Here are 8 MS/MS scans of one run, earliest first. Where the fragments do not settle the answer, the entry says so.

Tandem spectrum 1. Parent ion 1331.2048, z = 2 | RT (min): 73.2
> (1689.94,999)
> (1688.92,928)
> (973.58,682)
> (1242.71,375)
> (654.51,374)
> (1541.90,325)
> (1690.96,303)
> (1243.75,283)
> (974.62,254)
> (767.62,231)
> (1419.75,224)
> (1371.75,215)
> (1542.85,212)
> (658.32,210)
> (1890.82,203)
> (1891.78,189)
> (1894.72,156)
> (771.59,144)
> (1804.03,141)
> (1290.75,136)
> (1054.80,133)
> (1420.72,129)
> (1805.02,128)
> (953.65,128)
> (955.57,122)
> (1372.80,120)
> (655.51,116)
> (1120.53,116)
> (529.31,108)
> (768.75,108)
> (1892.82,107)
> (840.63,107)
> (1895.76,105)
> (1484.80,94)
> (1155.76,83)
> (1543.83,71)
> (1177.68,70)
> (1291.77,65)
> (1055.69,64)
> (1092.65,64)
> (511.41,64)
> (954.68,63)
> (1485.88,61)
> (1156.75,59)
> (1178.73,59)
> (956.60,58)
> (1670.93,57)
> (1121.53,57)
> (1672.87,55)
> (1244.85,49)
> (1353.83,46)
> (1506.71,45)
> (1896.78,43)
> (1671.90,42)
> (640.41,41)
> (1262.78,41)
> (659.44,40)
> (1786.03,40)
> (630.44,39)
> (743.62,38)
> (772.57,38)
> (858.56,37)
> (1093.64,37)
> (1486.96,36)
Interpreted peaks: b2-H2O (511.41), b2 (529.31), a3 (630.44), b3-H2O (640.41), y6 (654.51), y6 isotope (655.51), b3 (658.32), b3 isotope (659.44), y7 (767.62), y7 isotope (768.75), b4 (771.59), b4 isotope (772.57), b5-H2O (840.63), b5 (858.56), y9 (953.65), y9 isotope (954.68), b6-H2O (955.57), b6-H2O isotope (956.60), b6 (973.58), b6 isotope (974.62), y10 (1054.80), y10 isotope (1055.69), a7 (1092.65), b7 (1120.53), b7 isotope (1121.53), y11 (1155.76), y11 isotope (1156.75), b8 (1177.68), b8 isotope (1178.73), y12 (1242.71), y12 isotope (1243.75), a9 (1262.78), b9 (1290.75), b9 isotope (1291.77), y13-H2O (1353.83), y13 (1371.75), y13 isotope (1372.80), b10 (1419.75), b10 isotope (1420.72), y14 (1484.80), y14 isotope (1485.88), b11 (1506.71), y15 (1541.90), y15 isotope (1542.85), y16-H2O (1670.93), y16 (1688.92), y16 isotope (1689.94), y17-H2O (1786.03), y17 (1804.03), y17 isotope (1805.02)
Best hit: (itraq8)-SHELSDFGLESTTGEIPVVAIR, firm
Elemental formula: C110[13C]7H189N30[15N]O39; Intensity explained: 85%; Neutral mass: 2660.395 Da; Specificity: one end was not made by the enzyme

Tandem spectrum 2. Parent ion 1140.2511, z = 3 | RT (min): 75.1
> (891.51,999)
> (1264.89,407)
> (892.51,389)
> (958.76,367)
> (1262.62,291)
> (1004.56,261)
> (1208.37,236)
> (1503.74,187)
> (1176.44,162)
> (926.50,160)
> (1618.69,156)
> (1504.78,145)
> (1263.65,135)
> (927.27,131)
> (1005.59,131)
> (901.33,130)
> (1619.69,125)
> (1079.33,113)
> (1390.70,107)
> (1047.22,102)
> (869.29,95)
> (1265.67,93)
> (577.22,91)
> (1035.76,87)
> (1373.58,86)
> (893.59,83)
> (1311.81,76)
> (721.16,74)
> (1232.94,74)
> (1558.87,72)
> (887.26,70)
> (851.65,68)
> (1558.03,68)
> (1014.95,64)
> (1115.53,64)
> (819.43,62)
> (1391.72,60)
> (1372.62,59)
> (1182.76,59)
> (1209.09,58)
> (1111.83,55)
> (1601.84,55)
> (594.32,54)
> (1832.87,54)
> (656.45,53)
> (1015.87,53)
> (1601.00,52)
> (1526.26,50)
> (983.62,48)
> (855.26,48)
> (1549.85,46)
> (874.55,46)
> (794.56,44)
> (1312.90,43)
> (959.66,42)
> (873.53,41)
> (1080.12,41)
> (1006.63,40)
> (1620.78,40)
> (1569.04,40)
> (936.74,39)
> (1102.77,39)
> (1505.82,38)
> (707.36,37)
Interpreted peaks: y4-NH3 (577.22), y4 (594.32), b6++ (656.45), y5 (707.36), b7++ (721.16), b9++ (851.65), y7-H2O (873.53), y7 (891.51), y7 isotope (892.51), b10++ (901.33), b3 (936.74), b11++ (958.76), y8 (1004.56), y8 isotope (1005.59), b4 (1035.76), b13++ (1079.33), y9-H2O (1115.53), b5 (1182.76), b15++ (1208.37), y10 (1262.62), y10 isotope (1263.65), b16++ (1264.89), b6 (1311.81), b6 isotope (1312.90), y11-NH3 (1373.58), y11 (1390.70), y11 isotope (1391.72), y12 (1503.74), y12 isotope (1504.78), y13 (1618.69), y13 isotope (1619.69)
Best hit: (itraq8)-AQK(itraq8)VFEEM(ox)NVDLQEELPSLW(diox)NSR, good
Elemental formula: C135[13C]14H236N38[15N]2O49S; Intensity explained: 70%; Neutral mass: 3417.731 Da

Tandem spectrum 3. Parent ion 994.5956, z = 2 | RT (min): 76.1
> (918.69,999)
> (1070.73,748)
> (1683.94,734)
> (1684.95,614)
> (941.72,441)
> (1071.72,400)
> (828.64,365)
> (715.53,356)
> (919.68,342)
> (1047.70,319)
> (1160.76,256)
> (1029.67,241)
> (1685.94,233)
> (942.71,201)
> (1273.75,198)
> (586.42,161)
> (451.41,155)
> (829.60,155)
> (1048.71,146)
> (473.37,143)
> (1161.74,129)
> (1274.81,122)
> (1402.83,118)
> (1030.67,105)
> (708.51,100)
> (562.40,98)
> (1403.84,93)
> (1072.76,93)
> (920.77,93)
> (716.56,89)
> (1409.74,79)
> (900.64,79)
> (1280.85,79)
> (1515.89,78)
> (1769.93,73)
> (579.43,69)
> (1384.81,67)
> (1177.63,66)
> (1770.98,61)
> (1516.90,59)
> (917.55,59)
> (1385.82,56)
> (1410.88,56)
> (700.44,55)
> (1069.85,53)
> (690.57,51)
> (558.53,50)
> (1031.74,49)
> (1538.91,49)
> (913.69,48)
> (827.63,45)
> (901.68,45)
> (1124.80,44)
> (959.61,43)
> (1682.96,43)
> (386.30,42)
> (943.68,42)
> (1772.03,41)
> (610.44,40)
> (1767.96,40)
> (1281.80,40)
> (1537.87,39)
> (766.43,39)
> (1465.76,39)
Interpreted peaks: y1 (451.41), b2 (473.37), a3 (558.53), y2-NH3 (562.40), y2 (579.43), b3 (586.42), y3-H2O (690.57), y3 (708.51), b4 (715.53), b4 isotope (716.56), b5 (828.64), b5 isotope (829.60), y5-H2O (900.64), a6 (913.69), y5 (918.69), y5 isotope (919.68), b6 (941.72), b6 isotope (942.71), y6-H2O (1029.67), y6 (1047.70), y6 isotope (1048.71), b7 (1070.73), b7 isotope (1071.72), y7 (1160.76), y7 isotope (1161.74), y8 (1273.75), y8 isotope (1274.81), b9 (1280.85), b9 isotope (1281.80), y9-H2O (1384.81), y9 (1402.83), y9 isotope (1403.84), y10 (1515.89), y10 isotope (1516.90), b11 (1537.87)
Best hit: (itraq8)-PALELLEPIEQK(itraq8), firm
Elemental formula: C77[13C]14H154N20[15N]2O26; Intensity explained: 70%; Neutral mass: 1987.177 Da

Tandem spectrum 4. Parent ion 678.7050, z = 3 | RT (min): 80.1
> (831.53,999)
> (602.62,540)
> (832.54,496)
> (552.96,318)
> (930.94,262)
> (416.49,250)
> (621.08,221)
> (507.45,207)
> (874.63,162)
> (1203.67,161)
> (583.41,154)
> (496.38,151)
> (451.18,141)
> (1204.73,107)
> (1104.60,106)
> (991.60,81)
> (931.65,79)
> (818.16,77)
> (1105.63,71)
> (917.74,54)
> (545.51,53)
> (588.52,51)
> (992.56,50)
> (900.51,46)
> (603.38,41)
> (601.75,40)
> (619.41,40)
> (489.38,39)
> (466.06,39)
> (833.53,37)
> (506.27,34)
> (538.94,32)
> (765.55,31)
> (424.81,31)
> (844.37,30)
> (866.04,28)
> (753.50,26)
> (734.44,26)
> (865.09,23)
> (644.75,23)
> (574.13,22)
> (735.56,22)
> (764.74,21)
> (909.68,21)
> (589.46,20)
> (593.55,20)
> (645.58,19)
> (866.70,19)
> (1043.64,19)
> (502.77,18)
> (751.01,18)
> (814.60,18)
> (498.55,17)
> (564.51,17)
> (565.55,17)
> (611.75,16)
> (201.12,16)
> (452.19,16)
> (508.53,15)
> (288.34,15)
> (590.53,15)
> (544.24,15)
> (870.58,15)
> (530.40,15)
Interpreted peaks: y6++ or b5++ (416.49), y7++ (466.06), b2 (489.38), b6++ (496.38), y3 (506.27), b7++ (552.96), b3 (588.52), b3 isotope (589.46), y9++ or b8++ (602.62), y4 (619.41), y5 (734.44), y6 or b5 (831.53), b12-H2O++ (865.09), b13++ (930.94), b6 (991.60), b6 isotope (992.56), y8 (1043.64), b7 (1104.60), b7 isotope (1105.63), y9 or b8 (1203.67)
Best hit: (itraq8)-ALVENC(cam)LVPDLW(diox)IR, good
Elemental formula: C84[13C]7H148N23[15N]O26S; Intensity explained: 57%; Neutral mass: 2033.093 Da

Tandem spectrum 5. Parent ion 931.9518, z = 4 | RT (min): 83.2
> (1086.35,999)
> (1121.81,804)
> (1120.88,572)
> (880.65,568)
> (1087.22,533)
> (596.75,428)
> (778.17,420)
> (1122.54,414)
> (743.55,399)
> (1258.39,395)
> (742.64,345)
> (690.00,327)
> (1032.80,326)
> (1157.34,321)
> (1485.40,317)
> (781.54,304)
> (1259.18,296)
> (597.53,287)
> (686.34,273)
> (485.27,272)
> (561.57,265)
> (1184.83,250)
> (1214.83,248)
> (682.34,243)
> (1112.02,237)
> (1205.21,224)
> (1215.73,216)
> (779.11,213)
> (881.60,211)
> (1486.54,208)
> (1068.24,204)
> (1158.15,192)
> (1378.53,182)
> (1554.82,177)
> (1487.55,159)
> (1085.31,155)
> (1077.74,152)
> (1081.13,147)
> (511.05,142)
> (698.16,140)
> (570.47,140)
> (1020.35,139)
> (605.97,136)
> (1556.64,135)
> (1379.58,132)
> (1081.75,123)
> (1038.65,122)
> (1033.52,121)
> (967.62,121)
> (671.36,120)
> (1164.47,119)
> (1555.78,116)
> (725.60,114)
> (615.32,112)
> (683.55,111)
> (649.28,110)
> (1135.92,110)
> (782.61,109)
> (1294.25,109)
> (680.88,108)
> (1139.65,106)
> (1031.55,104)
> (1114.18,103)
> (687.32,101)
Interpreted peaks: y3 (485.27), y5 (671.36), b3 (682.34), y12++ (743.55), b4 (781.54), b4 isotope (782.61), b5 (880.65), b5 isotope (881.60), b6 (967.62), b7 (1038.65), b18++ (1085.31), y18++ (1086.35), b19++ (1120.88), y19++ (1121.81), y9 (1122.54), b8 (1139.65), y20++ (1157.34), y21++ (1214.83), y22++ (1258.39), y12 (1485.40), y12 isotope (1486.54), b13 (1554.82), b13 isotope (1555.78), y13 (1556.64)
Best hit: (itraq8)-YTIVVSATASDAAPLQYLAP(ox)YSGC(cam)SM(ox)GEYFR, fair
Neutral mass: 3723.778 Da

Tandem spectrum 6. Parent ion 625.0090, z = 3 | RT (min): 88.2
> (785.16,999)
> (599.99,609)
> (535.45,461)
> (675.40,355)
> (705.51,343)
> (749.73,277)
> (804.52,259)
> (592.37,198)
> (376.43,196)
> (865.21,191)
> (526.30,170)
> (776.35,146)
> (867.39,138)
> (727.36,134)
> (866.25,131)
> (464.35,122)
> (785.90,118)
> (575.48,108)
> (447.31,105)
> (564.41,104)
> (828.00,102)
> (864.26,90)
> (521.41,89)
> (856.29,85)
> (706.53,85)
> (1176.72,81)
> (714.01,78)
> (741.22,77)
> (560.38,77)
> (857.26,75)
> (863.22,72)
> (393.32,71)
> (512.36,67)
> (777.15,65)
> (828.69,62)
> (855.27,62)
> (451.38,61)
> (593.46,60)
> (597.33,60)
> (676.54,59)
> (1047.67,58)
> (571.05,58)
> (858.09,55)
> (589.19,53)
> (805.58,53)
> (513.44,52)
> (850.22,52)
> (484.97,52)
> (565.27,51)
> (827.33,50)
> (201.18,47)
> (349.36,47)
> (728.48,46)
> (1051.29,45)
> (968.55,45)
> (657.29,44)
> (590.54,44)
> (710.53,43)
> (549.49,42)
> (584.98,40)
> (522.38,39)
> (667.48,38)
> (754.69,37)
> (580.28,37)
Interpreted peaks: b1 (376.43), y3 (393.32), b2 (447.31), y4 (464.35), b7++ (484.97), b8-H2O++ (526.30), b8++ (535.45), b3 (560.38), b9++ (584.98), y5 (592.37), y5 isotope (593.46), y12++ (657.29), y6 or b11++ (705.51), y13++ (714.01), y14++ (749.73), b13++ (776.35), y7 (804.52), y7 isotope (805.58), b14++ (850.22), b7 (968.55), y10 (1047.67), y11 (1176.72)
Best hit: (itraq8)-AALDEAATVLQAAFR plus a sodium ion in place of a proton (+21.982 Da), site not determined, good
Neutral mass: 1872.005 Da

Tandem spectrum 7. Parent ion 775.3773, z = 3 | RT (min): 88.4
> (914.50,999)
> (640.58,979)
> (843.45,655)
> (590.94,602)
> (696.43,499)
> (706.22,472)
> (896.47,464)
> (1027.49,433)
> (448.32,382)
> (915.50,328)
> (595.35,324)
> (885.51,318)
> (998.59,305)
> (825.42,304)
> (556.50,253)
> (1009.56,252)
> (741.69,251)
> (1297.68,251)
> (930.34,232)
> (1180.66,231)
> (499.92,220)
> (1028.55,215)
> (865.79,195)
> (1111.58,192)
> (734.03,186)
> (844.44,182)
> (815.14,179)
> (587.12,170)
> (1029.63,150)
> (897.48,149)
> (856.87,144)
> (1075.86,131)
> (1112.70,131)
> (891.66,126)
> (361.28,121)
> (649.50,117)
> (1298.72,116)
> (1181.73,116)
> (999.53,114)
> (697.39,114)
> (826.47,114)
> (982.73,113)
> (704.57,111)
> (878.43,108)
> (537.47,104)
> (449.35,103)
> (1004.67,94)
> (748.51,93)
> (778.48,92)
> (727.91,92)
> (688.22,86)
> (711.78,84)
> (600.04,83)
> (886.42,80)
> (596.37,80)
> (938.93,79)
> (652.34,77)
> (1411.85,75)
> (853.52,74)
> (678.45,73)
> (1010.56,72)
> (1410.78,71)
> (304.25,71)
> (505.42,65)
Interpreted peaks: y2 (304.25), y3 (361.28), y4 (448.32), y4 isotope (449.35), y5 (595.35), y5 isotope (596.37), y6-H2O (678.45), y6 (696.43), y6 isotope (697.39), b12++ (815.14), y16++ or b13-H2O++ (856.87), b13++ (865.79), b14++ (938.93), b15++ or b6 (982.73), b17++ (1075.86)
Best hit: (itraq8)-C(cam)FAADIISVLAM(diox)TM(ox)SGER, tentative
Neutral mass: 2323.110 Da

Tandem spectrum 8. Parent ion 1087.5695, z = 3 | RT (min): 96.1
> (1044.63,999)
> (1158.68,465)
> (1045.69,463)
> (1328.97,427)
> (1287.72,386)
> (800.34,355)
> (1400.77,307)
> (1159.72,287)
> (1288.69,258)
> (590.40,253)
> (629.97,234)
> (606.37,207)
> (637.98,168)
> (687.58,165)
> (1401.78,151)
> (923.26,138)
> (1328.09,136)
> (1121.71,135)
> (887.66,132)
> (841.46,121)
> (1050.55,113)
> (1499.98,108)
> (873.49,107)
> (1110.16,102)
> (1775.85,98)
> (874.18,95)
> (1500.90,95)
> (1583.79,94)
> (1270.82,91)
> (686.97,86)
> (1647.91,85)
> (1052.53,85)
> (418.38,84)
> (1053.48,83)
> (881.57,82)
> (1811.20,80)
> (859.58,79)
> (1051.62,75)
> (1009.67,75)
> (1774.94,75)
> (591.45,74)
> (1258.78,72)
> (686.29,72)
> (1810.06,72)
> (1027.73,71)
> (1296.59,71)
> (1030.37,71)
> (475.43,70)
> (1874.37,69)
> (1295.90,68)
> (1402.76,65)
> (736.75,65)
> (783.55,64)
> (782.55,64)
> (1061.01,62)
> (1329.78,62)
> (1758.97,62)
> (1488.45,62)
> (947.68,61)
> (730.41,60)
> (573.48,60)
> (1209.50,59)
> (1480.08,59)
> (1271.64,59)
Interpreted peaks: b1 (418.38), b2 (475.43), y5 (573.48), b3 (590.40), b3 isotope (591.45), b9++ (637.98), b4 or y6 (687.58), a5 (730.41), y7-H2O (782.55), y7-NH3 (783.55), y7 (800.34), a6 (859.58), b13++ (881.57), b6 (887.66), y8 (947.68), y9-NH3 (1027.73), y9 (1044.63), y9 isotope (1045.69), b7 (1050.55), b7 isotope (1051.62), b16++ (1052.53), b8 (1121.71), y10 (1158.68), y10 isotope (1159.72), y11-NH3 (1270.82), y11-NH3 isotope (1271.64), y11 or y22++ (1287.72), y12 (1400.77), y12 isotope (1401.78), y13 (1499.98), y13 isotope (1500.90), y15 (1774.94), y15 isotope (1775.85)
Best hit: (itraq8)-LGDPAEYAH(ox)LVQM(ox)VIENPFLNGEVIR, tentative
Neutral mass: 3259.687 Da

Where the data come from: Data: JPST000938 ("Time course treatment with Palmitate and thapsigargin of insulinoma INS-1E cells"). Sample: Rattus rattus. Rat INS-1E insulinoma cells were treated with palmitate or thapsigargin over a time course (0, 4, 16, 24 h) in biological duplicate, each set labelled with iTRAQ 8-plex. The study maps the beta-cell proteome response to lipotoxicity and ER stress. Experimental condition: material: INS-1E insulinoma cells; strain: INS-1E. Cleaved with trypsin. The instrument in this experiment was LTQ Orbitrap Velos; ions were fragmented by CID. The fragment scans are low resolution (about ±0.5 m/z).